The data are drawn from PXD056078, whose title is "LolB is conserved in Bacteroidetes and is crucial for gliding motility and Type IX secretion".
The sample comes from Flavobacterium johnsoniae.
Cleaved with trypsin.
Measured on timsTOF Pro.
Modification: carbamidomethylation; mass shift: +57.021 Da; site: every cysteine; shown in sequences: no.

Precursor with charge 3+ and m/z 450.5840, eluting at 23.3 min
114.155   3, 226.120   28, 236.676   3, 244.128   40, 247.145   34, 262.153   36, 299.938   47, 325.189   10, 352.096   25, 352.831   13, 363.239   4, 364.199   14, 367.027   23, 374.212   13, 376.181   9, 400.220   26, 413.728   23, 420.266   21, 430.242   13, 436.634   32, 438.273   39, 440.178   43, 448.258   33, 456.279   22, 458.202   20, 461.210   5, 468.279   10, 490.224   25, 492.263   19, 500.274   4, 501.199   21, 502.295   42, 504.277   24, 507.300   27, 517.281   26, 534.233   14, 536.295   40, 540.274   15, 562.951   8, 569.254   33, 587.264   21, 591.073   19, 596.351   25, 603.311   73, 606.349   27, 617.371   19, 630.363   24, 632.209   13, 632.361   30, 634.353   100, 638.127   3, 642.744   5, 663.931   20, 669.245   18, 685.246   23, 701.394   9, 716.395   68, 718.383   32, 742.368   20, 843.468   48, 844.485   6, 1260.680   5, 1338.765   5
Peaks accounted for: 376.18 = y3 +DNK | 490.22 = y4 +N | 603.31 = y5 +L | 716.40 = y6 +I | 448.26 = b4 | 634.35 = b6 +SV | 244.13 = y2-NH3 | 374.21 = b3-NH3 | 430.24 = b4-H2O | 517.28 = b5-H2O | 536.30 = b10-H2O++ | 363.24 = a3
Rank 1: KYVGSVILNDNK
Probability: 90%
Mods: none
Chemical formula: C60H100N16O19
Theoretical neutral mass: 1348.7351 Da
Mass error: -3.6 ppm
Explained intensity: 30%
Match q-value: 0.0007
Protein: Outer membrane receptor for ferrienterochelin and colicins (SAMN05444388_103236, A0A1M5KW87)
Residues: 84-95
Protein's organism: Flavobacterium johnsoniae
Neutral mass: 1348.730 Da